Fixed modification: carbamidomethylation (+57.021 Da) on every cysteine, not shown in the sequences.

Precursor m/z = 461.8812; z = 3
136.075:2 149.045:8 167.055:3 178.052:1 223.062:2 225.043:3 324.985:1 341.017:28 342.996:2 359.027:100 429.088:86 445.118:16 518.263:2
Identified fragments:
518.263 → y4
136.075 → imm Y
Putative peptide: KDDICYATQNR
Confidence: 60%
Could also be: something else [40%]
Measured neutral mass: 1382.622 Da

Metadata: Protein cleavage by trypsin. Data were collected with HCD fragmentation on LTQ Orbitrap Elite.